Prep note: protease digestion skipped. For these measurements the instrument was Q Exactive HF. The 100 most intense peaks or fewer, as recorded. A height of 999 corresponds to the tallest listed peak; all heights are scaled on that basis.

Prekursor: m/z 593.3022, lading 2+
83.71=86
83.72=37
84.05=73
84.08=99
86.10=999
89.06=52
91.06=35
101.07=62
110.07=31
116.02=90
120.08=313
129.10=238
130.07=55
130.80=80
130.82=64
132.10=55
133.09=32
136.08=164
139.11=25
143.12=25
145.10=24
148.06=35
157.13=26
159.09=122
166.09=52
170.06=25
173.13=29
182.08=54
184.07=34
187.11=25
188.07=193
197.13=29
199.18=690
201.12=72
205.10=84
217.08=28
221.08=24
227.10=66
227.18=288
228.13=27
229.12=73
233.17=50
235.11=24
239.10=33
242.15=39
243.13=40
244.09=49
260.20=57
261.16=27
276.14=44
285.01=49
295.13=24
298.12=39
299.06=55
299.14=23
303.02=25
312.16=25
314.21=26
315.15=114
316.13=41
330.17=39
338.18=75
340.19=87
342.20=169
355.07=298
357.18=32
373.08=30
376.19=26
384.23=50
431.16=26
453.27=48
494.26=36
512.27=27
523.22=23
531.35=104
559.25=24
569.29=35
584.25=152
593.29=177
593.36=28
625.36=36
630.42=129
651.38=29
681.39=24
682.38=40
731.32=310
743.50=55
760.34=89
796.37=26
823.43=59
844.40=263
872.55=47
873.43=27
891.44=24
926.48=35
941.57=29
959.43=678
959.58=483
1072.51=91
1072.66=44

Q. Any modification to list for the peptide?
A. No, there is none to report.

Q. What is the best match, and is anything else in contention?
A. LLDLFMDRY, 99%

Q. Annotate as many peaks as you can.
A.
86.10,Imm-L/I
120.08,Imm-F
136.08,Imm-Y
182.08,y1
199.18,a2
201.12,internal LD-CO
227.18,b2
229.12,internal LD
233.17,internal LF-CO
261.16,internal LF
314.21,a3
338.18,y2
342.20,b3
376.19,internal DLF
584.25,y4
731.32,y5
844.40,y6
959.43,y7
1072.51,y8
Probably co-isolated: LLSEIVGTIKL/2 at m/z 593.38, with y1 132.10, y2 260.20, y5 531.35, y6 630.42, y7 743.50, y8 872.55, y9 959.58, y10 1072.66